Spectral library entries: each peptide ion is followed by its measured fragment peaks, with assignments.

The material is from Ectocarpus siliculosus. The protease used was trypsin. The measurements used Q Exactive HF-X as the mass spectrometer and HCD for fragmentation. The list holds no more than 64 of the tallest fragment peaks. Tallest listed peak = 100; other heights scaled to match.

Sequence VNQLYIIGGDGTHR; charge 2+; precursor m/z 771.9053
110.072 7 imm. H
120.081 8
129.102 16
130.087 6
136.076 16 imm. Y
147.113 12
157.134 10
175.119 33 y1
185.129 16
197.092 5 b2-NH3
203.103 6
214.119 24 b2
214.155 9 QL-CO internal
218.150 5
231.098 9
231.145 8
242.150 11 QL internal
243.109 25 NQ internal
245.149 12
253.093 10
277.154 10 LY internal
286.176 5
312.178 9 y2
325.150 10 b3-NH3
327.230 8
339.165 7
342.177 81 b3
356.191 20 NQL internal
384.187 6
392.196 13
393.214 7
405.214 8 QLY internal
410.240 10
427.269 6 a4
438.235 10 b4-NH3
455.261 26 b4
470.247 40 y4
502.227 8
505.287 6
519.254 13 NQLY internal
528.332 9
573.307 8
585.278 5 y5
601.299 10 b5-NH3
609.853 5
618.325 17 b5
632.348 5
634.322 5
642.293 17 y6
656.346 6 y12-H2O^2
656.843 8 y12-H2O^2 iso1
699.317 100 y7
714.383 7 b6-NH3
722.407 26
731.408 9 b6
739.438 28
763.369 14
812.401 94 y8
925.485 78 y9
1027.476 11
1088.547 92 y10
1128.523 14
1201.633 29 y11
1329.704 6
Confidence in the match: near certain, 99%

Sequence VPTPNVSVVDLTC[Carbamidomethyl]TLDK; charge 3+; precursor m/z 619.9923
129.102 25 y1-H2O
130.086 12 y1-NH3
136.076 100
146.060 17
147.113 30 y1
157.134 10
175.119 11
187.072 19
187.107 10
191.082 13
197.129 8 b2
201.123 20
202.107 18
212.103 15
215.103 15
215.138 13
229.118 14
243.133 11
246.181 18
262.141 19 y2
286.140 11
311.171 20 PNV internal
319.141 12
339.184 23
345.251 11
375.226 15 y3
418.207 10
476.272 21 y4
479.263 9
486.213 8
509.272 30 b5
569.378 27
608.340 22 b6
636.302 41 y5
640.414 24
658.245 16
659.249 16
663.383 34
664.386 36
677.362 36 b7-H2O
695.374 27 b7
711.363 9
737.349 61 y6
753.495 20
766.444 8 a8
774.414 9
775.419 12
776.429 27 b8-H2O
787.287 46
788.290 58
792.427 27
793.427 38
794.436 69 b8
824.544 18
850.432 23 y7
906.521 9
947.445 8 y8-H2O
950.349 17
951.352 31
953.572 19
965.458 47 y8
1008.535 42 b10
1064.536 16 y9
1065.524 9
Confidence in the match: near certain, 99%

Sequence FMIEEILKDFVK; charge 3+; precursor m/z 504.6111
120.081 100 imm. F
123.117 8
129.102 14 y1-H2O
130.086 11 y1-NH3
136.076 10
143.094 6
147.113 19 y1
149.045 12
158.097 7
167.055 17
168.056 4
169.053 3
172.115 5
184.134 3
202.107 11
203.118 70
203.140 2
215.139 17 IE-CO internal
217.137 25 MI-CO internal
239.095 4
243.133 18 IE internal
245.131 8 MI internal
246.182 3 y2
251.121 48 a2
259.092 6 EE internal
279.115 9 b2
281.053 3
283.050 3
284.684 3
299.061 28
301.060 22
302.275 6
334.129 3
344.977 4
345.977 4
346.973 6
359.030 4
361.027 5
372.175 15 IEE internal
374.176 4 MIE internal
375.231 2 y6^2
393.250 7 y3
415.037 4
416.036 10
417.034 15
418.993 6
485.261 5 IEEI internal
487.289 3 y8-H2O^2
490.267 3 y4-H2O
496.294 7 y8^2
508.275 8 y4
551.810 10 y9-H2O^2
560.818 10 y9^2
603.346 3
617.358 21 y10^2
636.373 11 y5
667.337 2
682.875 9 y11^2
749.457 13 y6
845.474 2
862.535 7 y7
974.540 3 y8-NH3
991.581 14 y8
1120.617 13 y9
Confidence in the match: near certain, 99%